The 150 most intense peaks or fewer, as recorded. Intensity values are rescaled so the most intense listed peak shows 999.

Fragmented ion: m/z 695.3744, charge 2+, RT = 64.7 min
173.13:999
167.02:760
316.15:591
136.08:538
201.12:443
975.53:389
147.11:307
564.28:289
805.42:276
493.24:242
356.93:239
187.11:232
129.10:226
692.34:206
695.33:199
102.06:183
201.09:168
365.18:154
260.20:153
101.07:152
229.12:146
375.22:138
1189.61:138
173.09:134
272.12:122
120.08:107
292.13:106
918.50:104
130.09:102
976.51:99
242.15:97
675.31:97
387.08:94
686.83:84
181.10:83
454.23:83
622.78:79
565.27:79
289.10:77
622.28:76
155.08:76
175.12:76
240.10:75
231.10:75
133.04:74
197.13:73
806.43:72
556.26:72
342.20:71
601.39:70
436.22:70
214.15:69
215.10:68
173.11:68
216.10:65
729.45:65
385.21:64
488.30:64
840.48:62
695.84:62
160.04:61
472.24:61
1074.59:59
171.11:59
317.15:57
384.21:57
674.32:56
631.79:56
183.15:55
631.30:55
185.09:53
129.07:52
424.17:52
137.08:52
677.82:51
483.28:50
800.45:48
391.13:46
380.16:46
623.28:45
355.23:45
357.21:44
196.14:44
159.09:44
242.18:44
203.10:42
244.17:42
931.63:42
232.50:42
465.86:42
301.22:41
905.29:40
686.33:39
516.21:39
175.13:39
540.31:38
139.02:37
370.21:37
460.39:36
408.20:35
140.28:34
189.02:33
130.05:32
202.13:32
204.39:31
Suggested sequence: SLDVGLLQAGASMK (confidence 0.99)
Mass error: +0.6 ppm
Cleavages seen: 11 of 13
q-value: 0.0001
Precursor neutral mass: 1388.734 Da
Residues the ladder does not order: S1-L2, S12-M13
What each peak is:
mz,ion
147.11,y1 +K
365.18,y3 +SM
436.22,y4 +A
493.24,y5 +G
564.28,y6 +A
692.34,y7 +Q
805.42,y8 +L
918.50,y9 +L
975.53,y10 +G
1074.59,y11 +V
1189.61,y12 +D
201.12,b2 +SL
316.15,b3 +D
472.24,b5 +VG
129.10,y1-H2O
130.09,y1-NH3
674.32,y7-H2O
675.31,y7-NH3
454.23,b5-H2O
173.13,a2
216.10,internal GAS
272.12,internal DVG
355.23,internal LLQ
370.21,internal LQAG
385.21,internal LDVG
101.07,immonium Q
202.13,b2 isotope
317.15,b3 isotope
806.43,y8 isotope

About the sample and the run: Enzyme: trypsin. Recorded with HCD fragmentation (instrument: Q Exactive).